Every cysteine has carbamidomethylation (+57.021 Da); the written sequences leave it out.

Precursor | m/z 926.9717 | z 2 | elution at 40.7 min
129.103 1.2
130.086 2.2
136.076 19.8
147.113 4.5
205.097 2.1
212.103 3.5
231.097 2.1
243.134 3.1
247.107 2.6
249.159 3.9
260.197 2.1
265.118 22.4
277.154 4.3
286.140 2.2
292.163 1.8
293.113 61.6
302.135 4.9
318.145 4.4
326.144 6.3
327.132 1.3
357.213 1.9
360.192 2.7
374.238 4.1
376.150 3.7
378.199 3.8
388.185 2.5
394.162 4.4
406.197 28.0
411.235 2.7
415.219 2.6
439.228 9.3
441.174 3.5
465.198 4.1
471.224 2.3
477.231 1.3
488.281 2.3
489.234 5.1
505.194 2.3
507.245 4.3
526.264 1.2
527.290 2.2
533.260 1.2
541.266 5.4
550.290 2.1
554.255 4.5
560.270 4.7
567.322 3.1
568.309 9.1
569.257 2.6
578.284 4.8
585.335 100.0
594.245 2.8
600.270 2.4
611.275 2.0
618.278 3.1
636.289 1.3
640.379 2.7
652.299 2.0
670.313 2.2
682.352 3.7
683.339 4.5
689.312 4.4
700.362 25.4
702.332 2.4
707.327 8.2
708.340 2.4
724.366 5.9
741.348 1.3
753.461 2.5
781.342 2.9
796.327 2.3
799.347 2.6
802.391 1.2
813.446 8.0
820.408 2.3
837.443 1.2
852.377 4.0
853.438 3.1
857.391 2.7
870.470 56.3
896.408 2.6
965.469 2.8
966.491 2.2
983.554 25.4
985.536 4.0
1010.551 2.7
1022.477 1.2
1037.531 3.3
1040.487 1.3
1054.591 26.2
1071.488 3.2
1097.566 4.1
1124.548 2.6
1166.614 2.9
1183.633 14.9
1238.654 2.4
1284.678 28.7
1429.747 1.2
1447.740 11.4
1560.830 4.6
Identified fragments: 129.103 -> y1-H2O; 130.086 -> y1-NH3; 136.076 -> Imm-Y; 147.113 -> y1; 212.103 -> int. PN; 231.097 -> int. TE; 243.134 -> int. EL; 249.159 -> int. LY-CO; 260.197 -> y2; 265.118 -> a2; 277.154 -> int. LY; 286.140 -> int. GID; 293.113 -> b2; 302.135 -> int. TEA; 326.144 -> int. PNN; 327.132 -> int. DPN; 357.213 -> y3-NH3; 374.238 -> y3; 376.150 -> int. YTE-H2O; 378.199 -> a3; 388.185 -> b3-H2O; 394.162 -> int. YTE; 406.197 -> b3; 415.219 -> int. TEAL; 439.228 -> int. PNNI; 441.174 -> int. DPNN; 465.198 -> int. YTEA; 488.281 -> y4; 507.245 -> int. ELYT; 541.266 -> a4; 568.309 -> y5-NH3; 569.257 -> b4; 585.335 -> y5; 652.299 -> b5-H2O; 670.313 -> b5; 682.352 -> y6-H2O; 683.339 -> y6-NH3; 700.362 -> y6; 724.366 -> y13^2; 781.342 -> b6-H2O; 799.347 -> b6; 813.446 -> y7; 852.377 -> b7-H2O; 853.438 -> y8-NH3; 870.470 -> y8; 965.469 -> b8-H2O; 983.554 -> y9; 1022.477 -> b9-H2O; 1040.487 -> b9; 1054.591 -> y10; 1166.614 -> y11-NH3; 1183.633 -> y11; 1284.678 -> y12; 1429.747 -> y13-H2O; 1447.740 -> y13; 1560.830 -> y14
Candidate sequences:
* YELYTEALGIDPNNIK: 0.99
Modifications: none
Bond coverage: 14 of 15
Measured neutral mass: 1851.929 Da
Stretches of unproven order: Y1-E2

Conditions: The sample analysed here came from Homo sapiens. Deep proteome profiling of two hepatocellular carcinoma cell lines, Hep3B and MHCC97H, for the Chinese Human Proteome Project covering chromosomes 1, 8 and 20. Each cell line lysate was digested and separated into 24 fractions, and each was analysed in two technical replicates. Spectra were acquired by HCD fragmentation.